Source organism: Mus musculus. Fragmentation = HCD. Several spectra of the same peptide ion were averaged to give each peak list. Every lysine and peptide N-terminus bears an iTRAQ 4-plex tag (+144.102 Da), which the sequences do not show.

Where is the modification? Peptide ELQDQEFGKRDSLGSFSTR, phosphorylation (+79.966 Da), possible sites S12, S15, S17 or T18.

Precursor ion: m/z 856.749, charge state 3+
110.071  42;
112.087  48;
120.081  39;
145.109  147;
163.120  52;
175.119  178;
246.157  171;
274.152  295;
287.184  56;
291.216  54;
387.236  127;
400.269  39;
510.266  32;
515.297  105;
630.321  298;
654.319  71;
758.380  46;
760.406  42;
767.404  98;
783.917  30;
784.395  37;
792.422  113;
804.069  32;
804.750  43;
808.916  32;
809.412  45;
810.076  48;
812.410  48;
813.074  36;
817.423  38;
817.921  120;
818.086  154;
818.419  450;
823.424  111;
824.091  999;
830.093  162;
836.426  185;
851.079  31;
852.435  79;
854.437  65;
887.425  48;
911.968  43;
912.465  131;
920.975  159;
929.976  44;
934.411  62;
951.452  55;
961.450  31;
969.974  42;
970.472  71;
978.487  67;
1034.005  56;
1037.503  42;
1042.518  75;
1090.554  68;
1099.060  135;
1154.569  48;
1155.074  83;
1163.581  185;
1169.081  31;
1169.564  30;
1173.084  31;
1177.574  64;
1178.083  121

The site of modification is S12; the peptide is ELQDQEFGKRDS(ph)LGSFSTR. For y6 at 654.319 and y7 at 767.404, S12 gives a match and placement on S15 gives none. The fragment evidence, y4 at 510.266, y6 at 654.319 and y7 at 767.404, agrees with S12 but not with S17. Ion(s) y4 at 510.266, y6 at 654.319 and y7 at 767.404: match for S12, no match for T18.

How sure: confident
Annotated peaks: 175.119 = y1, 510.266 = y4, 654.319 = y6, 767.404 = y7, 934.411 = y8, 274.152 = b1, 387.236 = b2, 515.297 = b3, 630.321 = b4, 758.380 = b5, 887.425 = b6, 760.406 = b10²⁺, 817.921 = b11²⁺, 836.426 = y8-H3PO4, 951.452 = y9-H3PO4, 792.422 = y13-H3PO4²⁺, 920.975 = y15-H3PO4²⁺, 961.450 = y15-NH3²⁺, 978.487 = y16-H3PO4²⁺, 1042.518 = y17-H3PO4²⁺, 1099.060 = y18-H3PO4²⁺, 808.916 = b11-H2O²⁺, 809.412 = b11-NH3²⁺, 852.435 = b12-H3PO4²⁺, 246.157 = a1, 824.091 = p-H3PO4³⁺, 851.079 = p-NH3³⁺, 112.087 = immonium R-NH3, 120.081 = immonium F, 145.109 = tag ion